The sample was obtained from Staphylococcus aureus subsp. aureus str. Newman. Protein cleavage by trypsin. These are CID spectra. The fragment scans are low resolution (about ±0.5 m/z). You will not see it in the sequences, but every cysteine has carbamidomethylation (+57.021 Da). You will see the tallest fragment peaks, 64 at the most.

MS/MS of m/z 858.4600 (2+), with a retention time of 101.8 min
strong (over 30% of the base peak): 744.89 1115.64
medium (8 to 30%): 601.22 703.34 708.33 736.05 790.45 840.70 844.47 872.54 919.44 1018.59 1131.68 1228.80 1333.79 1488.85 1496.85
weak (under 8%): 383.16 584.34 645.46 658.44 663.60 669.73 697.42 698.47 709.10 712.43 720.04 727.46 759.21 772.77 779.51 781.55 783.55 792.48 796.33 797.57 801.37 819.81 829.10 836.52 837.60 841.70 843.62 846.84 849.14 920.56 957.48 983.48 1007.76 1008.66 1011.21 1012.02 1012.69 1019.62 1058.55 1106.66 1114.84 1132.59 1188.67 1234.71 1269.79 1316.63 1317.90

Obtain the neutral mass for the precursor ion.
1714.905 Da; that is (m/z − 1.00728) times 2.

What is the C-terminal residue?
Asparagine (N).

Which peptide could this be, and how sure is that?
NLPYIGTLK[Label:13C(6)15N(2)]PEVYSN (near certain, 99%)

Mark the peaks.
y3 +YSN at 383.16; y6 +PEV at 708.33; y7 +K[Label:13C(6)15N(2)] at 844.47; y8 +L at 957.48; y9 +T at 1058.55; y10 +G at 1115.64; y11 +I at 1228.80; y13 +PY at 1488.85; y13^2 at 744.89; b5 at 601.22; b6 +G at 658.44; b8 +TL at 872.54; b9 +K[Label:13C(6)15N(2)] at 1008.66; b11 +PE at 1234.71; b12 +V at 1333.79; b13 +Y at 1496.85; y13-H2O^2 at 736.05; b5-NH3 at 584.34

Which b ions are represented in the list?
b5, b6, b8, b9, b11, b12 and b13.